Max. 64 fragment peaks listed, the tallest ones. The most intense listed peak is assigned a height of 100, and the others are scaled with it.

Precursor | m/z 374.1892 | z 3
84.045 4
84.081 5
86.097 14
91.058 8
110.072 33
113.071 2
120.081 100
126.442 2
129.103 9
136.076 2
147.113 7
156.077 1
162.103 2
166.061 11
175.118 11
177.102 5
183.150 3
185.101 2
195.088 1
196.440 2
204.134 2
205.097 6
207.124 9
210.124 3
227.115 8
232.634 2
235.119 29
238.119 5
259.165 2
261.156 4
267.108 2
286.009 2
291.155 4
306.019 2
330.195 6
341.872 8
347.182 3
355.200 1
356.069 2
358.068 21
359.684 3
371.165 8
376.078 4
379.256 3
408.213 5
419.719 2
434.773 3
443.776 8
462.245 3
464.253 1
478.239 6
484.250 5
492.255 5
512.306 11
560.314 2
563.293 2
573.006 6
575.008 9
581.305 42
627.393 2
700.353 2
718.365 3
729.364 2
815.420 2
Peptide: FGTPHPLGSHA
Confidence: almost certain
Modifications: none
Error: -0.3 ppm
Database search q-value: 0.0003
Protein match: Uncharacterized protein (SMACR_06714, A0A8S8ZWE7)
Residues: 629-639
Neutral mass: 1119.546 Da
Cleavage: one end was not made by the enzyme
Order not fixed by the main ion series: F1-G2, G8-S9, H10-A11
Ion assignments: 86.097: L/I immonium, 110.072: H immonium, 120.081: F immonium, 177.102: a(2), 205.097: b(2), 207.124: PH-CO internal, 227.115: y(2), 235.119: PH internal, 291.155: y(6)++, 355.200: PLGS internal, 359.684: y(7)++, 371.165: y(4), 408.213: y(8)++, 478.239: y(10)-H2O++, 484.250: y(5), 492.255: PLGSH internal, 563.293: y(6)-H2O, 581.305: y(6), 700.353: y(7)-H2O, 718.365: y(7), 815.420: y(8)

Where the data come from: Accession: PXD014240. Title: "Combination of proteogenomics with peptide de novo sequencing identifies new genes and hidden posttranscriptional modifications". The analysed material came from Sordaria macrospora. Experimental condition: strain: R19027 (wild type); genotype: wild type; genome: PRJNA391581; material: mycelium; time: 7 days; medium: BMM liquid medium; method: trypsin digestion, pH 8. Digestion protease: trypsin.